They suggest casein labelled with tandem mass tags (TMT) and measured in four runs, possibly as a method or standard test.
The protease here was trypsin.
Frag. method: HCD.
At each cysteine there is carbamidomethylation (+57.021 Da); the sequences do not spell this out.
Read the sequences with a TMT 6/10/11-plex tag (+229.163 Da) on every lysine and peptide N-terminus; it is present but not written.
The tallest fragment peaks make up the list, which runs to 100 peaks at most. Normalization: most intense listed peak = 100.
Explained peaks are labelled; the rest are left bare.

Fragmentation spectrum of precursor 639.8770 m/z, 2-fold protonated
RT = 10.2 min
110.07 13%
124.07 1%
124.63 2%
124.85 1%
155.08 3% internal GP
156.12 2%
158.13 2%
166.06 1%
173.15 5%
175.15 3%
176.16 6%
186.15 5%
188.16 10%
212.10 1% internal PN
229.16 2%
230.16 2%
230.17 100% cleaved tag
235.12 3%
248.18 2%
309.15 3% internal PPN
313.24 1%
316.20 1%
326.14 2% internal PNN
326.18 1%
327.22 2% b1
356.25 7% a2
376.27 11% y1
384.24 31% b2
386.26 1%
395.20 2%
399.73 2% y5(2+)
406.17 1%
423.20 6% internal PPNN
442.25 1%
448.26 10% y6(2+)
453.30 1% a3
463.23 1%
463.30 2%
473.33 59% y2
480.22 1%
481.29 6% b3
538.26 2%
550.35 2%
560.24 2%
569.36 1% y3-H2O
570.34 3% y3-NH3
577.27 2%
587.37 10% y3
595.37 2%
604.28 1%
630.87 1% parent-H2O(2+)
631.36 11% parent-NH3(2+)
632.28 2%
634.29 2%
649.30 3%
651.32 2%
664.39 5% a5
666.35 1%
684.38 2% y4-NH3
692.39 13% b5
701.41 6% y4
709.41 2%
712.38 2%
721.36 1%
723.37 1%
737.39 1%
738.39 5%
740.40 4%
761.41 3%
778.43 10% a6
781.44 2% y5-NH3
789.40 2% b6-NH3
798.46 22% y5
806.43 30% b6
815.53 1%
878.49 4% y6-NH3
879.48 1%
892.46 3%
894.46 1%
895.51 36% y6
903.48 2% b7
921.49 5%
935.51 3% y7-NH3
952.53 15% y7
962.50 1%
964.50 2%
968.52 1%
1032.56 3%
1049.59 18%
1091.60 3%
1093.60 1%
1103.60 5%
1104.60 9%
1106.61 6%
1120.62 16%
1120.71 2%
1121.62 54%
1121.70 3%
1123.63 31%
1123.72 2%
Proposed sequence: PGPPNNPK
Confidence: high, 99%
Mods: only the fixed ones; Molecular formula: C52[13C]8H97N13[15N]2O15; Error: -8.1 ppm; Intensity explained: 60%; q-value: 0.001; Observed mass: 1277.739 Da; Order taken from the database: none